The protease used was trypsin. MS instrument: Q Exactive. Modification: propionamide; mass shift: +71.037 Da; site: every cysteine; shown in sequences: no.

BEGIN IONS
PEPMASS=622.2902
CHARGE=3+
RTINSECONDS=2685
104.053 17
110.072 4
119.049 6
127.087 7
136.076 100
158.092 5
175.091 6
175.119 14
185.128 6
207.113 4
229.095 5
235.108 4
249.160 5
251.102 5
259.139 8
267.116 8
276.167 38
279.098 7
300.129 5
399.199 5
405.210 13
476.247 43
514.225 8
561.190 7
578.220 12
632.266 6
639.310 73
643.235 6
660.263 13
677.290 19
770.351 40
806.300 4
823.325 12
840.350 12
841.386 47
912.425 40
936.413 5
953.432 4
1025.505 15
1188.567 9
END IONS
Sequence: YDANNVYLAAMYAETR (99%)
PTMs: none | Chemical formula: C82H121N21O27S | Theoretical neutral mass: 1863.8461 Da | Precursor mass error: +1.4 ppm | Share of listed intensity explained: 91% | Precursor neutral mass: 1863.849 Da
Labelled peaks: M immonium 104.05; Y immonium 136.08; y1-17 158.09; y1 175.12; int. LA 185.13; int. YA-28 207.11; int. NN 229.10; int. YA 235.11; a2 251.10; y2-17 259.14; y2 276.17; b2 279.10; int. ANN 300.13; int. ANNV 399.20; y3 405.21; y4 476.25; b5-17 561.19; b5 578.22; y5 639.31; b6-17 660.26; b6 677.29; y6 770.35; b7-17 823.33; b7 840.35; y7 841.39; y8 912.43; b8-17 936.41; b8 953.43; y9 1025.51; y10 1188.57